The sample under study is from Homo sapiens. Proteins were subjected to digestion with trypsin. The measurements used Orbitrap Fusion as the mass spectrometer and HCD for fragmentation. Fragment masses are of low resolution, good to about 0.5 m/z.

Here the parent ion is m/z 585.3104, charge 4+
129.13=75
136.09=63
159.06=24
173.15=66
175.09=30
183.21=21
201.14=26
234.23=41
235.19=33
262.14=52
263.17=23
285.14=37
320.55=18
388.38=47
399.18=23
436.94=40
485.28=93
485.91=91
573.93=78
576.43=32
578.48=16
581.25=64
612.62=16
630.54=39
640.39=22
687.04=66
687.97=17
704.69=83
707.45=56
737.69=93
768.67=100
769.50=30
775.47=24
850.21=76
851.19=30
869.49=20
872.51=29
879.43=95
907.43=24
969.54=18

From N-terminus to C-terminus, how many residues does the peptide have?
The peptide has 19 residues.

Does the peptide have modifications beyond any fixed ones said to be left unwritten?
No modifications to list.

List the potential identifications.
KVSSTHYYLLPERPSYLER
Reliability: secure

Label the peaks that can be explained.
{"768.67": "y12^2+", "737.69": "y18^3+", "485.28": "b5-H2O", "704.69": "y17^3+", "573.93": "y9^2+", "850.21": "y13^2+", "687.04": "y11^2+", "136.09": "imm Y", "630.54": "y10^2+", "175.09": "y1", "775.47": "a7", "399.18": "y3-H2O", "640.39": "b6", "320.55": "b6^2+"}

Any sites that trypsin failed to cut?
No cut occurred after K1, so the count is 1.

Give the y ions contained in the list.
y1, y9, y10, y11, y12, y13, y17 and y18.

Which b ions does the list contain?
b6.